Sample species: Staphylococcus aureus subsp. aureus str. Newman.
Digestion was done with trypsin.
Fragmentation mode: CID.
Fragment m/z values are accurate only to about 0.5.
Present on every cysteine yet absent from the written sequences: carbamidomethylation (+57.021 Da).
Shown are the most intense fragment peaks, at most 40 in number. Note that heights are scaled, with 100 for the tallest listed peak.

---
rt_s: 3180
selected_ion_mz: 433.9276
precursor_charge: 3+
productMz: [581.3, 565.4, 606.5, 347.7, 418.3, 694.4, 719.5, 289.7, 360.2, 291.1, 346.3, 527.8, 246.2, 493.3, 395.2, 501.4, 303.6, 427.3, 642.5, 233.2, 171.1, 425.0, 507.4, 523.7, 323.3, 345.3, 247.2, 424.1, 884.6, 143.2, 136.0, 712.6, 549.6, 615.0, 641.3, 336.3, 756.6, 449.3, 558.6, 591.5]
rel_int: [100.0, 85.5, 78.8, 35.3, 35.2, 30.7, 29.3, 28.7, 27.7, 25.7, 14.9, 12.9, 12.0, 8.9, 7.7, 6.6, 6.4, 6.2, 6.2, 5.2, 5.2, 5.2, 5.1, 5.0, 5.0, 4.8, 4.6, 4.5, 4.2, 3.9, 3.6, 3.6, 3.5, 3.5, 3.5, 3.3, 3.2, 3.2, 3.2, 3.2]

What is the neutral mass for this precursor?
First m/z − 1.00728, then × 3: 1298.761 Da.

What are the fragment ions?
246.2 (y2+ +VK), 418.3 (y4+ +GD), 581.3 (y5+ +Y), 291.1 (y5++), 694.4 (y6+ +I), 347.7 (y6++), 501.4 (y9++ +PPI), 565.4 (y10++ +K), 615.0 (y11++ +V), 171.1 (b2+ +AV), 493.3 (b5+ +KPP), 606.5 (b6+ +I), 719.5 (b7+ +I), 360.2 (b7++), 527.8 (b10++ +YGD), 143.2 (a2+), 136.0 (Imm-Y)

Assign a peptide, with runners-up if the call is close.
* AVKPPIIYGDVK (99%)

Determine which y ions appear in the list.
y2, y4, y5, y6, y9, y10 and y11.

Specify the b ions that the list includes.
b2, b5, b6, b7 and b10.

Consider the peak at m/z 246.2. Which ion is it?
The ion at m/z 246.2 is y2+, corresponding to the last 2 residues (VK), charge 1+.

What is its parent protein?
5-methyltetrahydropteroyltriglutamate--homocysteine methyltransferase (metE, A6QE38), residues 505 to 516.